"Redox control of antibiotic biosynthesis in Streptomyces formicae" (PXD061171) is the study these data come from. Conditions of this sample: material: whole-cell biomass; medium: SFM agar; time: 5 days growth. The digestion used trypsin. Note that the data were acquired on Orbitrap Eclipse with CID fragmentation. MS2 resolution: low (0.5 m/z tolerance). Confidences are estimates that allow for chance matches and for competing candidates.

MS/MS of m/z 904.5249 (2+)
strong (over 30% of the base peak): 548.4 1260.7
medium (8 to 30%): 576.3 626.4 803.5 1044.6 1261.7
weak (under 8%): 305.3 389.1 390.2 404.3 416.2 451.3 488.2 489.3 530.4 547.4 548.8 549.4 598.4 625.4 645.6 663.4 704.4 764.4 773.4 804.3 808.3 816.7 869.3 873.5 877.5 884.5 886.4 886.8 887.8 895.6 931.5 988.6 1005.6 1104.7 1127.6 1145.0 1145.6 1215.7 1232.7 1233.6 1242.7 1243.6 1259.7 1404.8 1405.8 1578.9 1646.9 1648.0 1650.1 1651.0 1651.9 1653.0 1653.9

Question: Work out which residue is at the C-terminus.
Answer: Lysine, K.

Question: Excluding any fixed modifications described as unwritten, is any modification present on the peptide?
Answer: The answer is yes: a TMTpro tag on the N-terminus and a TMTpro tag on K11.

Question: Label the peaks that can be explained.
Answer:
y1 +K[TMTpro] 451.3
y3 +DP 663.4
y4 +T 764.4
y5 +L 877.5
y6 +Q 1005.6
y7 +V 1104.7
y8 +Q 1232.7
y10 +GD 1404.8
b1 +[TMTpro]-V 404.3
b3 +GD 576.3
b4 +Q 704.4
b5 +V 803.5
b6 +Q 931.5
b7 +L 1044.6
b8 +T 1145.6
b9 +D 1260.7
y2-H2O 530.4
y6-NH3 988.6
y8-NH3 1215.7
b8-H2O 1127.6
b9-H2O 1242.7
y2 or a3 548.4
b5 M+1 804.3
y8 M+1 1233.6
b9 M+1 1261.7
y10 M+1 1405.8

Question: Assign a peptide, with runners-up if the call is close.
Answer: [TMTpro]-VGDQVQLTDPK[TMTpro] (firm, 99%)